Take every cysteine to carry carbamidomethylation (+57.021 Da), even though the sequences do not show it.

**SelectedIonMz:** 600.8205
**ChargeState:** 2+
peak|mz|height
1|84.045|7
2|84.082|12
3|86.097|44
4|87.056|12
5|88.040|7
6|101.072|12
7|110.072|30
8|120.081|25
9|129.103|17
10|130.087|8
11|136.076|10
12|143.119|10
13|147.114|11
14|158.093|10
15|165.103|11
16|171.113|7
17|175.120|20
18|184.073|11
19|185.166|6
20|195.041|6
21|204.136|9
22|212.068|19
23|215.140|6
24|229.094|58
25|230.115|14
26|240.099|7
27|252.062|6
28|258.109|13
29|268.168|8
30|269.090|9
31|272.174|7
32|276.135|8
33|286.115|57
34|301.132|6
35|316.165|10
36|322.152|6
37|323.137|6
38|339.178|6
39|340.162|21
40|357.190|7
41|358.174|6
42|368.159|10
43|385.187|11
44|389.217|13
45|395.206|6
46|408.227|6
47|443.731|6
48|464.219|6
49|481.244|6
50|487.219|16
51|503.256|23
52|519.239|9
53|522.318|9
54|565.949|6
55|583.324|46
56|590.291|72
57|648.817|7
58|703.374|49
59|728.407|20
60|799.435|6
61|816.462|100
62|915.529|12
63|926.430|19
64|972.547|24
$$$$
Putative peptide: NNGVLISNGQGK
Estimated confidence: 99%
Other contenders: -
Modifications: none
Chemical formula: C49H85N17O18
Error: +0.5 ppm
Matched intensity: 58%
Bonds covered: 9 of 11
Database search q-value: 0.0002
Measured neutral mass: 1199.626 Da
Order not shown by the fragments: G9-Q10
Fragment matches: y8 816.46, y6 590.29, b2 229.09, b3 286.12, y7 703.37, L/I immonium 86.10, y10 972.55, y5 503.26, b2-NH3 212.07, y1-H2O 129.10, y4 389.22, a1 87.06, K-NH3 immonium 84.08, y9 915.53, Q immonium 101.07, y1 147.11, b4 385.19, b4-NH3 368.16, b3-NH3 269.09, y2 204.14, y1-NH3 130.09, a4 357.19, Q-NH3 immonium 84.05, y8-NH3 799.44, b5-NH3 481.24

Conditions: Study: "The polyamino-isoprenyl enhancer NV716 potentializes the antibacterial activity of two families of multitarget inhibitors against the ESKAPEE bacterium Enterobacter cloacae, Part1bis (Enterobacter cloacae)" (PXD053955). The sample was obtained from Enterobacter cloacae. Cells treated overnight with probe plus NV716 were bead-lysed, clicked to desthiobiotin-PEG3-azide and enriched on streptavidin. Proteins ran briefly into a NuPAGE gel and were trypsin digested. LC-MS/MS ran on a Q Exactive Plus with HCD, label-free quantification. Proteins were subjected to digestion with trypsin. Acquired on Q Exactive Plus. These are deconvoluted peaks, so an ion of higher charge, the precursor included, can appear at its 1+ m/z.